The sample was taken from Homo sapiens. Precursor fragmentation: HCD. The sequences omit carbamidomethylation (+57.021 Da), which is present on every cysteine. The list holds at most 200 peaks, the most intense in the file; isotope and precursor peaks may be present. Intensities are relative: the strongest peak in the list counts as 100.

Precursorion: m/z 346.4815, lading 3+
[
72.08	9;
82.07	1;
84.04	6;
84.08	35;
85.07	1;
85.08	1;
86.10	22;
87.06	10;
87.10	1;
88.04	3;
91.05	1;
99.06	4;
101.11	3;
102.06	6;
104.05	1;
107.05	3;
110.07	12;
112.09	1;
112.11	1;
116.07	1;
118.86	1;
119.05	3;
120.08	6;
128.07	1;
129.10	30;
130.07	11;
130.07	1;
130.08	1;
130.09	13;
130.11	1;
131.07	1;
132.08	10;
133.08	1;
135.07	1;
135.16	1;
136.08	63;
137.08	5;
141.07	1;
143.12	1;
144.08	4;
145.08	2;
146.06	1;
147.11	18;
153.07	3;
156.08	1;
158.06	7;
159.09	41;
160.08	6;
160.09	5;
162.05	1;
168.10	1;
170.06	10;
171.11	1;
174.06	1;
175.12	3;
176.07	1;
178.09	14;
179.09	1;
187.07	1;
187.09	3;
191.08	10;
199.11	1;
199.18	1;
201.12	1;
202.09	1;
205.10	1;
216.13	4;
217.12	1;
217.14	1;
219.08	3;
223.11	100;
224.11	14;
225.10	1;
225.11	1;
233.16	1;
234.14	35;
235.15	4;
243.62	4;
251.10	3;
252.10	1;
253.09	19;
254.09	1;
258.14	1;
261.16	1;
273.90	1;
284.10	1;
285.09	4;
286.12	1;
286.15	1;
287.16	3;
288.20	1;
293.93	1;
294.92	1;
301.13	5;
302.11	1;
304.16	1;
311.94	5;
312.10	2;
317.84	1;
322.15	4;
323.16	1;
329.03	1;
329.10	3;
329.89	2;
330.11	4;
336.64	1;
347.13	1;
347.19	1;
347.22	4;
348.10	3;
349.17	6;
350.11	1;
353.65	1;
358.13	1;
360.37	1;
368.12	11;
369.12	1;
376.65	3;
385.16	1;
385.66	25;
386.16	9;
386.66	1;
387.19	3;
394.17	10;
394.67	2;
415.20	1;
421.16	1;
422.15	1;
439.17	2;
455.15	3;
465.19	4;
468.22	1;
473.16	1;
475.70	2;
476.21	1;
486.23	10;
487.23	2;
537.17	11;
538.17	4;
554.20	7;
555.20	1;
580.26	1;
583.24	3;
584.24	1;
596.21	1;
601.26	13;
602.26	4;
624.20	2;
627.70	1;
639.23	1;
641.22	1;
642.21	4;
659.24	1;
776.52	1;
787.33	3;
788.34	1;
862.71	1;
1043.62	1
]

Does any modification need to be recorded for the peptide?
Negative.

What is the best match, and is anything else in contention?
SYWDHDSK
P(correct): 0.99
Other possibilities: none

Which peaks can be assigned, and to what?
K-NH3 immonium: 84.08
K-NH3 immonium 13C: 85.08
D immonium: 88.04
K immonium: 101.11
H immonium: 110.07
y(1)-H2O: 129.10
y(1)-NH3: 130.09
Y immonium: 136.08
Y immonium 13C: 137.08
y(1): 147.11
W immonium: 159.09
W immonium 13C: 160.09
y(2)-H2O: 216.13
y(2)-NH3: 217.12
y(2)-H2O 13C: 217.14
a(2): 223.11
a(2) 13C: 224.11
internal DH-CO: 225.10
a(2) 13C2: 225.11
y(2): 234.14
y(2) 13C: 235.15
y(4)^2+: 243.62
b(2): 251.10
b(2) 13C: 252.10
internal DH: 253.09
internal DH 13C: 254.09
y(5)^2+: 301.13
internal WD: 302.11
y(3): 349.17
internal DHD: 368.12
internal DHD 13C: 369.12
y(6)-H2O^2+: 385.16
y(6)-NH3^2+: 385.66
y(6)-NH3^2+ 13C: 386.16
y(6)-NH3^2+ 13C2: 386.66
y(6)^2+: 394.17
y(6)^2+ 13C: 394.67
internal WDH: 439.17
internal DHDS: 455.15
y(4)-H2O: 468.22
y(7)^2+: 475.70
y(7)^2+ 13C: 476.21
y(4): 486.23
y(4) 13C: 487.23
internal WDHD: 554.20
internal WDHD 13C: 555.20
y(5)-H2O: 583.24
y(5)-NH3: 584.24
y(5): 601.26
y(5) 13C: 602.26
y(6): 787.33